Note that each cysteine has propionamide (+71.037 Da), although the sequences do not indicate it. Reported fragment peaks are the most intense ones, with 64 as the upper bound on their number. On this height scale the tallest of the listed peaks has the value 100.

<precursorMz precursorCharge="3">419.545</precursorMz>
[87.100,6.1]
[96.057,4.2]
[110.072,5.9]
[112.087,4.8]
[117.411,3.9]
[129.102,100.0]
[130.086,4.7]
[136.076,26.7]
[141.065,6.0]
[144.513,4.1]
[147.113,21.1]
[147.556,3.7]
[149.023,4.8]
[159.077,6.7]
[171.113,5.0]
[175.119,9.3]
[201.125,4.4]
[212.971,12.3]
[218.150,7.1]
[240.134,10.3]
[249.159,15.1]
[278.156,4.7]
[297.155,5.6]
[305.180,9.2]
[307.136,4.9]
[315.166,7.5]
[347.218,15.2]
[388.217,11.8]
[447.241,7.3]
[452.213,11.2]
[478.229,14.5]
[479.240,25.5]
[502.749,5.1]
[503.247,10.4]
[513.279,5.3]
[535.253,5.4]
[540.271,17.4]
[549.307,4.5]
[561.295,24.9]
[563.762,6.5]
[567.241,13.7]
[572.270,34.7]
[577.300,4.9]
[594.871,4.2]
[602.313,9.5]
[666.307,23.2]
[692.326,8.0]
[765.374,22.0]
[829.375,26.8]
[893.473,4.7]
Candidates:
* IGEKYVDM[+15.9949]SAK | confident, 99%
Mods: oxidation on M8
Monoisotopic mass: 1255.6118 Da
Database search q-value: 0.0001
From protein: ATP synthase peripheral stalk subunit OSCP, mitochondrial (ATP5PO, P13621)
Location: 189-199
Residues whose order the peaks leave open: none
Fragment matches: y1-H2O = 129.102, y10^2+ = 572.270, y7 = 829.375, Imm-Y = 136.076, y8^2+ = 479.240, y6 = 666.307, y7-CH4SO = 765.374, y1 = 147.113, y10-CH4SO^2+ = 540.271, int GEKY = 478.229, y5 = 567.241, y4-CH4SO = 388.217, y4 = 452.213, y5-CH4SO = 503.247, y6-CH4SO = 602.313, y3 = 305.180, int GEK = 315.166, y8-CH4SO^2+ = 447.241, y2 = 218.150, y10-NH3^2+ = 563.762, int GEK-H2O = 297.155, y9-NH3^2+ = 535.253, b2 = 171.113, y1-NH3 = 130.086, y8-CH4SO = 893.473, y2-NH3 = 201.125

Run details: Taxon: Bos taurus. Recorded for this sample: strain: German Holstein; material: kidney cortex and medulla; medium: total mixed ration, 15% crude protein. enzyme=trypsin. Run on Q Exactive HF.